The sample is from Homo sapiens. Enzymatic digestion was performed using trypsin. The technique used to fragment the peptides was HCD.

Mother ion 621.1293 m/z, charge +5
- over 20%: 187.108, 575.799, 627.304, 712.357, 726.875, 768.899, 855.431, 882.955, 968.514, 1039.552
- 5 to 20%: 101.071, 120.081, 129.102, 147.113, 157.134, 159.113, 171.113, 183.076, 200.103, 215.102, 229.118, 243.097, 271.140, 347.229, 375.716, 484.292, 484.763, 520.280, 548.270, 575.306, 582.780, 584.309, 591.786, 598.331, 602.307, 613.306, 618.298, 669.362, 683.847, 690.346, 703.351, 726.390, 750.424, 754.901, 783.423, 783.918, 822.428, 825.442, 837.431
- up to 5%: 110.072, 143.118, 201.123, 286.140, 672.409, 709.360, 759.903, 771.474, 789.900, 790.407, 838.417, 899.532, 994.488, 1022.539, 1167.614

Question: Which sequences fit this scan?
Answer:
  SVVWDRNHTSALGLLDVAQALEQNHSLK | very high

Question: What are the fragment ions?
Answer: imm Q = 101.071, imm H = 110.072, y1-H2O = 129.102, internal-LG-CO = 143.118, y1 = 147.113, a2 = 159.113, internal-LG = 171.113, b2 = 187.108, internal-AQ = 200.103, internal-SL = 201.123, internal-DV = 215.102, internal-LD = 229.118, internal-AQA = 271.140, internal-DVA = 286.140, y3 = 347.229, y4 = 484.292, y8 2+ = 484.763, y9 2+ = 520.280, b9 2+ = 548.270, y10-H2O 2+ = 575.306, y10-NH3 2+ = 575.799, b10-H2O 2+ = 582.780, y10 2+ = 584.309, b10 2+ = 591.786, y5 = 598.331, b11-H2O 2+ = 618.298, b11 2+ = 627.304, y12 2+ = 669.362, b12 2+ = 683.847, b13-H2O 2+ = 703.351, y6-NH3 = 709.360, b13 2+ = 712.357, y6 = 726.390, y13 2+ = 726.875, b14 2+ = 768.899, y14 2+ = 783.423, y14 2+ 13C = 783.918, b15 2+ = 825.442, y7 = 855.431, b16 2+ = 882.955, y8 = 968.514, b8 = 994.488, y9 = 1039.552, y10 = 1167.614

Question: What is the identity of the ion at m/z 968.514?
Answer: The ion at m/z 968.514 is y8, corresponding to the last 8 residues (LEQNHSLK), charge 1+.

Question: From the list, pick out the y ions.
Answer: y1, y3, y4, y5, y6, y7, y8, y9, y10, y12, y13 and y14.